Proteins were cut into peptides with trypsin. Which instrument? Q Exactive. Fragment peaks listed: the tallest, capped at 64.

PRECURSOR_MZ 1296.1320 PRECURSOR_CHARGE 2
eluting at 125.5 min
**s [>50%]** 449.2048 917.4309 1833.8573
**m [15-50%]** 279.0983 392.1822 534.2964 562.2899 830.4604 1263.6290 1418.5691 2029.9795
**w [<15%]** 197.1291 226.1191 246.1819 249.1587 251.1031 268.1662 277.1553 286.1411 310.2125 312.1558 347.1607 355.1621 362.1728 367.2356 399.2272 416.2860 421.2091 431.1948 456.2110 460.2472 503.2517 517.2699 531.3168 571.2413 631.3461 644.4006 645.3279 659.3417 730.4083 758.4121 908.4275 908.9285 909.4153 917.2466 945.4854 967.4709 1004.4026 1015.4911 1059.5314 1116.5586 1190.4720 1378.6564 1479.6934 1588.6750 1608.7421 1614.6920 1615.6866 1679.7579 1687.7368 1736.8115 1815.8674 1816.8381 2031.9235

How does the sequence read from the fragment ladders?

The precursor, m/z 1296.1320 with charge state 2+, has neutral mass 2590.249 Da.

y series, read from the C-terminus, beginning at water plus a proton (19.018):
y2 246.1819: +227.1641 = a gap that could be K + V
y4 416.2860: +170.1041 = a gap that could be A + V, or G + L/I
y5 531.3168: +115.0308 = D
y6 644.4006: +113.0838 = L/I
y 830.4604: +186.0598 = a gap that could be W, or A + D, or E + G
y 945.4854: +115.0250 = D
y 1059.5314: +114.0460 = N
y 1116.5586: +57.0272 = G
y 1263.6290: +147.0704 = F
y 1378.6564: +115.0274 = D
y 1479.6934: +101.0370 = T
y 1608.7421: +129.0487 = E
y 1736.8115: +128.0694 = a gap that could be Q, or A + G
y 1833.8573: +97.0458 = P
y 2029.9795: +196.1222 = a gap that could be P + V
The gap from the last y ion to the whole peptide (MH+) is 561.28, which corresponds to an open gap

With a proton (1.007) as the starting point, the b ladder from the N-terminus reads:
b2 279.0983: +278.0910 = a gap that could be D + Y, or F + M, or M + M(+15.99)
b3 392.1822: +113.0839 = L/I
b4 449.2048: +57.0226 = G
b5 562.2899: +113.0851 = L/I
b6 659.3417: +97.0518 = P
b7 758.4121: +99.0704 = V

Result: [gap 278.0910]LGLPVP[gap 128.0694]ETDFGND[gap 186.0598]LD[gap 170.1041][gap 227.1641], incomplete where a mass is shown. Each L may be isoleucine.

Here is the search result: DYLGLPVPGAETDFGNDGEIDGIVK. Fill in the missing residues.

278.0910 Da is DY, whose residues add up to 278.090.
128.0694 Da is GA, whose residues add up to 128.059.
186.0598 Da is GE, whose residues add up to 186.064.
170.1041 Da is GI, whose residues add up to 170.106.
227.1641 Da is VK, whose residues add up to 227.163.
Calculated mass 2590.244 Da; observed 2590.249 Da.

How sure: near certain
Ions assigned: internal PV at 197.1291, internal PGA at 226.1191, y2 at 246.1819, internal YL-CO at 249.1587, a2 at 251.1031, internal GLP at 268.1662, internal YL at 277.1553, b2 at 279.0983, internal IDG at 286.1411, internal LPV at 310.2125, internal PGAE at 355.1621, internal GLPV at 367.2356, b3 at 392.1822, internal IDGI at 399.2272, y4 at 416.2860, a4 at 421.2091, b4-H2O at 431.1948, b4 at 449.2048, internal PGAET at 456.2110, y5 at 531.3168, a5 at 534.2964, b5 at 562.2899, internal PGAETD at 571.2413, a6 at 631.3461, y6 at 644.4006, b6 at 659.3417, b7 at 758.4121, y8 at 830.4604, y18-H2O 2+ at 908.4275, y18-NH3 2+ at 908.9285, y18 2+ at 917.4309, y9 at 945.4854, y20 2+ at 1015.4911, y10 at 1059.5314, y11 at 1116.5586, y12 at 1263.6290, y13 at 1378.6564, y14 at 1479.6934, y15 at 1608.7421, y17 at 1736.8115, y18-H2O at 1815.8674, y18-NH3 at 1816.8381, y18 at 1833.8573, y20 at 2029.9795